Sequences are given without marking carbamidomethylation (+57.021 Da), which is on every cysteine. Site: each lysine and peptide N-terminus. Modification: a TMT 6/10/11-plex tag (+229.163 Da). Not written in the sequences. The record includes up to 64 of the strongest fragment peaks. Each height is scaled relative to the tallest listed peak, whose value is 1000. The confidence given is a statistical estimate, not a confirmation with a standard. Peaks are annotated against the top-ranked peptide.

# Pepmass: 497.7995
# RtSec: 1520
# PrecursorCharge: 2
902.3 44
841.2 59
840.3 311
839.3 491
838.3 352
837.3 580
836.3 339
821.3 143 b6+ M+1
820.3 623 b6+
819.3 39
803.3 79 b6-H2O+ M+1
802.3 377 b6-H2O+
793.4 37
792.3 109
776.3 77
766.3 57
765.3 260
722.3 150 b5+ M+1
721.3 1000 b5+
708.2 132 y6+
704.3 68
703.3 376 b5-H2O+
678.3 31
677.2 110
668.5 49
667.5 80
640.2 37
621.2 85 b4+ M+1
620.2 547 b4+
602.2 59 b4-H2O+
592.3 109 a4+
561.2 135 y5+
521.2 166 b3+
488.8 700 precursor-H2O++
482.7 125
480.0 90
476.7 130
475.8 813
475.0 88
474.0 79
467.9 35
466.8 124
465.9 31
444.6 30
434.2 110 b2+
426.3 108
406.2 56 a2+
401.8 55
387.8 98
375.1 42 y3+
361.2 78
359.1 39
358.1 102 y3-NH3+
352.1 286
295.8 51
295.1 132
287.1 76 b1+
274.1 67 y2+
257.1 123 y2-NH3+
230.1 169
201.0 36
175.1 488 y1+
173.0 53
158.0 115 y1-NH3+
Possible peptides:
#1 GFSVTVR (0.99)
Mods: only the fixed ones; Elemental formula: C42[13C]4H76N11[15N]O12; Theoretical neutral mass: 993.5810 Da; Mass error: +3.4 ppm; Backbone bonds with an ion: 6 of 6; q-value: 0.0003; Species: Homo sapiens

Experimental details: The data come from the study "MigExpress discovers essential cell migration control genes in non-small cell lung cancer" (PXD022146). The specimen is from Homo sapiens. Experimental condition: material: cultured cells (cell lysate); medium: RPMI with 10% FBS. Enzymatic digestion was performed using trypsin. Note that the data were acquired on Orbitrap Fusion Lumos with CID fragmentation. Fragment tolerance: 0.5 m/z.